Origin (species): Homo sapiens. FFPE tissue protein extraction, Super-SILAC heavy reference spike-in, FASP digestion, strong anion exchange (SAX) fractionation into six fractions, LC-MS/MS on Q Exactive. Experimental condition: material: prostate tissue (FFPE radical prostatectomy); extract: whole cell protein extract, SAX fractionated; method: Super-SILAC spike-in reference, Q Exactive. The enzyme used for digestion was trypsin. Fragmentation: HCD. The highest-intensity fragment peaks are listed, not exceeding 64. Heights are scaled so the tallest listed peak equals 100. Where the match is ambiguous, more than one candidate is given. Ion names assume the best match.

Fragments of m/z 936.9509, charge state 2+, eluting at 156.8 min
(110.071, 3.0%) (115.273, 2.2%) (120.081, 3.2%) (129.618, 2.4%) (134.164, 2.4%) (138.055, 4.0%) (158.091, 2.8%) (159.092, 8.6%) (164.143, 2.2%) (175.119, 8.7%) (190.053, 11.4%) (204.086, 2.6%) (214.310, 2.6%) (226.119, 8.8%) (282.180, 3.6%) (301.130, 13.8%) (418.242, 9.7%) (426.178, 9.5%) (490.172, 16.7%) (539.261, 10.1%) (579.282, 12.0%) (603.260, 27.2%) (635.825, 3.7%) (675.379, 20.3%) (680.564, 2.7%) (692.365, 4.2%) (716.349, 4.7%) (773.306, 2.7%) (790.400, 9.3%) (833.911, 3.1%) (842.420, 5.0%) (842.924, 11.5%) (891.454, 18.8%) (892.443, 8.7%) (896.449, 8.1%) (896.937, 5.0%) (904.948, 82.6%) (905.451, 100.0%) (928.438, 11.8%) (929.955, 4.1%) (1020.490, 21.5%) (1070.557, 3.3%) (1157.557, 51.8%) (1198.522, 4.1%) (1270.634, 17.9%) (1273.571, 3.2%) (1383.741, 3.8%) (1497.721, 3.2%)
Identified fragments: 175.119 y1, 418.242 y4, 675.379 y7, 790.400 y8, 891.454 y9, 1020.490 y10, 1157.557 y11, 579.282 y11^2+, 1270.634 y12, 635.825 y12^2+, 1383.741 y13, 692.365 y13^2+, 842.420 y15^2+, 190.053 b1, 490.172 b3, 603.260 b4, 716.349 b5, 1198.522 b9, 158.091 y1-NH3, 833.911 y15-NH3^2+, 426.178 b3-CH4SO, 539.261 b4-CH4SO, 904.948 precursor-CH4SO^2+, 928.438 precursor-NH3^2+, 301.130 internal WN, 110.071 H immonium, 159.092 W immonium, 905.451 precursor-CH4SO^2+ iso1
Assignment: (ac)-M(ox)WNLLHETDSAVATAR
Certainty: secure, 99%
Alternative assignments: none found
Formula: C80H125N23O27S
Monoisotopic mass: 1871.8836 Da
Mass error: +1.9 ppm
Cleavages seen: 10 of 15
Protein match: Glutamate carboxypeptidase 2 (FOLH1, Q04609)
Location: 1-16
Protein's organism: Homo sapiens
Precursor neutral mass: 1871.887 Da
Stretches of unproven order: W2-N3, S10-V12, A13-A15